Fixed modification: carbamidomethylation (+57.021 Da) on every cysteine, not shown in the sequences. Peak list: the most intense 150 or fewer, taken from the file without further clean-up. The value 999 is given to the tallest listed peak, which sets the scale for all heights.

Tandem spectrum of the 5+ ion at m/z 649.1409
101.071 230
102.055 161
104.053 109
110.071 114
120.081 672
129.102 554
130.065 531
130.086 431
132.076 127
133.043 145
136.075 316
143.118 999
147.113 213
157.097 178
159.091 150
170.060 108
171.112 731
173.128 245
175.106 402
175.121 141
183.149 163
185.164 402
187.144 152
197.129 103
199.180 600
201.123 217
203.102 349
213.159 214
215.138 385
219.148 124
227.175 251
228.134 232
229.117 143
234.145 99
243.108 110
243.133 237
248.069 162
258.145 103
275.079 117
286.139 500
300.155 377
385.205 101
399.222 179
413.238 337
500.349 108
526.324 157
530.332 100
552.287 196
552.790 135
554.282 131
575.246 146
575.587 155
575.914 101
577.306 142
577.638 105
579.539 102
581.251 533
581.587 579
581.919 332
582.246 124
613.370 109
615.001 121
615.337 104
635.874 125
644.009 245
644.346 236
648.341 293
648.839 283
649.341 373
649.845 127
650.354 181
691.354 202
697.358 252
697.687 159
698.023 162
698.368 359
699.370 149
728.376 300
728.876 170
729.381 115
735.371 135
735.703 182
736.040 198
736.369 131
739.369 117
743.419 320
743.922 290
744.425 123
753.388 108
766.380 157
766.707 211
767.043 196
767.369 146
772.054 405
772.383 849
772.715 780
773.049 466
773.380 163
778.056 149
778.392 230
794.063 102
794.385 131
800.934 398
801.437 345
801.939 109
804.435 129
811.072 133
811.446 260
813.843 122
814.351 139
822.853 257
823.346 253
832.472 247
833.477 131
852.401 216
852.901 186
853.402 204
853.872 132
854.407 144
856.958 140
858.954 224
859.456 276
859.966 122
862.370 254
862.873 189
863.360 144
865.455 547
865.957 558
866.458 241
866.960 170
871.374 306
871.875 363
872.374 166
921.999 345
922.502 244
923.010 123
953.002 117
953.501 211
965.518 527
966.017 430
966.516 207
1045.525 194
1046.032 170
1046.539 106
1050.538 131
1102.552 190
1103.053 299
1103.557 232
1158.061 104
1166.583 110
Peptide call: AVELLGDIVQNCSLEDSQIEKERDVILR
Confidence: confident
Next best: none close
Calculated monoisotopic mass: 3240.6660 Da
Intensity explained: 40%
Observed mass: 3240.668 Da
Marked peaks: 101.071 (Imm-Q); 102.055 (Imm-E); 133.043 (Imm-C(cam)); 143.118 (a2); 171.112 (b2); 175.121 (y1); 286.139 (internal LGD); 300.155 (b3); 385.205 (internal GDIV); 399.222 (internal LLGD); 413.238 (b4); 500.349 (y4); 526.324 (b5); 577.306 (y14³⁺); 577.638 (y14³⁺ M+1); 615.001 (y15³⁺); 615.337 (y15³⁺ M+1); 635.874 (y10²⁺); 644.009 (y16³⁺); 644.346 (y16³⁺ M+1); 697.358 (y17³⁺); 697.687 (y17³⁺ M+1); 698.023 (y17³⁺ M+2); 698.368 (b7); 699.370 (b7 M+1); 735.371 (y18³⁺); 735.703 (y18³⁺ M+1); 736.040 (y18³⁺ M+2); 736.369 (y18³⁺ M+3); 743.419 (y12²⁺); 743.922 (y12²⁺ M+1); 744.425 (y12²⁺ M+2); 778.056 (y19³⁺); 778.392 (y19³⁺ M+1); 800.934 (y13²⁺); 801.437 (y13²⁺ M+1); 801.939 (y13²⁺ M+2); 811.072 (y20³⁺); 811.446 (b8); 856.958 (y14-NH3²⁺); 865.455 (y14²⁺); 865.957 (y14²⁺ M+1); 866.458 (y14²⁺ M+2); 866.960 (y14²⁺ M+3); 921.999 (y15²⁺); 922.502 (y15²⁺ M+1); 923.010 (y15²⁺ M+2); 965.518 (y16²⁺); 966.017 (y16²⁺ M+1); 966.516 (y16²⁺ M+2); 1045.525 (y17²⁺); 1046.032 (y17²⁺ M+1); 1046.539 (y17²⁺ M+2); 1102.552 (y18²⁺); 1103.053 (y18²⁺ M+1); 1103.557 (y18²⁺ M+2); 1158.061 (y19-NH3²⁺); 1166.583 (y19²⁺)

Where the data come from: Sample: Homo sapiens. The sample: material: ejaculated spermatozoa. Protease: trypsin. Fragmented using HCD.